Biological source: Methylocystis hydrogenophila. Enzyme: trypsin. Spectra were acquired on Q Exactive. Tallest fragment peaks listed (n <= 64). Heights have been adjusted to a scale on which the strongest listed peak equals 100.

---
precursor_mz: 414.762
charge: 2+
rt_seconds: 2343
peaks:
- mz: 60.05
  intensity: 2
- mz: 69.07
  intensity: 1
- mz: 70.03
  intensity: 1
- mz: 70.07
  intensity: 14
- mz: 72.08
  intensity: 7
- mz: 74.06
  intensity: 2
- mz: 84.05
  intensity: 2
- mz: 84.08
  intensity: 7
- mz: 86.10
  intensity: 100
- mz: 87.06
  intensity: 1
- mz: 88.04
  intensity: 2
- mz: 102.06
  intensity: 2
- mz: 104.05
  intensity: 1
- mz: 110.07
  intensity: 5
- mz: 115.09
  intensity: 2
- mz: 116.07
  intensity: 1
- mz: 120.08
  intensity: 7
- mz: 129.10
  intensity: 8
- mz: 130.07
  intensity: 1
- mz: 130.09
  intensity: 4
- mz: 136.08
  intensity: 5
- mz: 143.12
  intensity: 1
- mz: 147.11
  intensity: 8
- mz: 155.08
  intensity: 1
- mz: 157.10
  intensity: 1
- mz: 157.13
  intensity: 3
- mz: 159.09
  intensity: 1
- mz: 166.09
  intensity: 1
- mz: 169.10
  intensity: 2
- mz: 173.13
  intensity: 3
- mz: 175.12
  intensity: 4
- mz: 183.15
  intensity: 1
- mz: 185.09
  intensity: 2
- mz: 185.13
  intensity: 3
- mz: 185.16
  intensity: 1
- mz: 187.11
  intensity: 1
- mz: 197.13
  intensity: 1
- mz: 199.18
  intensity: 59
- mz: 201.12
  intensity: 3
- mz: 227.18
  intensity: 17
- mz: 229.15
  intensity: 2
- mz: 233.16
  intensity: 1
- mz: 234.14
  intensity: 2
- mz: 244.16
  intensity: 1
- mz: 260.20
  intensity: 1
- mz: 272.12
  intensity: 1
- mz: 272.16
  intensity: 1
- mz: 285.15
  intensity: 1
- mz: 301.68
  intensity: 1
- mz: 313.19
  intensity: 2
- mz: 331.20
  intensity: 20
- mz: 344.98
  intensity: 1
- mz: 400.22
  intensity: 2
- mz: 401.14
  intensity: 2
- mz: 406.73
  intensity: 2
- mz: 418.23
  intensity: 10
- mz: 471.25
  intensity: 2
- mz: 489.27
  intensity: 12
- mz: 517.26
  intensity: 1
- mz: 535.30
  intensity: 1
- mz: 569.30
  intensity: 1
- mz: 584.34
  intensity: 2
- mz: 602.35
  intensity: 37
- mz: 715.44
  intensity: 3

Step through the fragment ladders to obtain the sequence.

The 2+ precursor ion, m/z 414.762, has neutral mass 827.509 Da.

y series (read from the C-terminus; start 19.018, water plus a proton):
y1 147.11: +128.09 = K
y2 234.14: +87.03 = S
y3 331.20: +97.06 = P
y4 418.23: +87.03 = S
y5 489.27: +71.04 = A
y6 602.35: +113.08 = L/I
y7 715.44: +113.09 = L/I
Final y -> MH+: 113.08 = L/I

Peptide matched to the spectrum: LIIASPSK, computed mass 827.512 Da. The masses do not tell L from I, so that choice is not read from the ladders.

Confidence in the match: confident, 99%
Marked peaks: y1 = 147.11; y2 = 234.14; y3 = 331.20; y4 = 418.23; y5 = 489.27; y6 = 602.35; y6^2 = 301.68; y7 = 715.44; b2 = 227.18; y1-H2O = 129.10; y1-NH3 = 130.09; y3-H2O = 313.19; y4-H2O = 400.22; y5-H2O = 471.25; y6-H2O = 584.34; a2 = 199.18; internal SP-CO = 157.10; internal IA-CO = 157.13; internal SP = 185.09; internal IA = 185.13; internal SPS = 272.12; internal IAS = 272.16; imm. S = 60.05; imm. P = 70.07; imm. K-NH3 = 84.08; imm. L/I = 86.10